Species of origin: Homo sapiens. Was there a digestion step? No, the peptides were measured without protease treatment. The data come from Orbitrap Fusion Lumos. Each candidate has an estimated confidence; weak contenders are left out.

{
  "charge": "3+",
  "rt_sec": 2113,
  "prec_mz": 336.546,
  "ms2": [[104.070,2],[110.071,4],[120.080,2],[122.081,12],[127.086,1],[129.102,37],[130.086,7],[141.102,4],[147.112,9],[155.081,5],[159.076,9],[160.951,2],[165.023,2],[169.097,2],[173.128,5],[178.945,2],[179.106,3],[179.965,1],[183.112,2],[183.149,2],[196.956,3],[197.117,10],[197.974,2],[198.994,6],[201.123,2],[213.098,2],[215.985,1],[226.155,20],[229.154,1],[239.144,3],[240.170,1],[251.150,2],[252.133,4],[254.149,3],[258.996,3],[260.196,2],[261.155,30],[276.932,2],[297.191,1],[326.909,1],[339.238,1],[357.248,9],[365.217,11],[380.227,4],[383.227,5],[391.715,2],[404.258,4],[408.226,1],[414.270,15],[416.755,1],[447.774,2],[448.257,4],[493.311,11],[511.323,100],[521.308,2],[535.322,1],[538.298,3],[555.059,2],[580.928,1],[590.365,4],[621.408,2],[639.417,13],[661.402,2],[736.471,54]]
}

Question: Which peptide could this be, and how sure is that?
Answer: ISAPKPGPLK
Reliability: firm
Alternatives: none in contention

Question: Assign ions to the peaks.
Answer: y1+ +K at 147.112 | y2+ +L at 260.196 | y3+ +P at 357.248 | y4+ +G at 414.270 | y5+ +P at 511.323 | y6+ +K at 639.417 | y7+ +P at 736.471 | y8++ +A at 404.258 | y9++ +S at 447.774 | b2+ +IS at 201.123 | y1-H2O+ at 129.102 | y1-NH3+ at 130.086 | y3-H2O+ at 339.238 | b2-H2O+ at 183.112 | b3-H2O+ at 254.149 | a2+ at 173.128 | internal PG-CO at 127.086 | internal AP-CO at 141.102 | internal PG at 155.081 | internal SA at 159.076 | internal AP at 169.097 | internal PK at 226.155 | internal PGP at 252.133 | internal APK at 297.191 | internal PGPL at 365.217 | internal PKPG at 380.227 | internal PKPGPL at 590.365

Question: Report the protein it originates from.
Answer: Cytoskeleton-associated protein 5 (CKAP5, Q14008), residues 535 to 544.

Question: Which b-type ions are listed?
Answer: b2.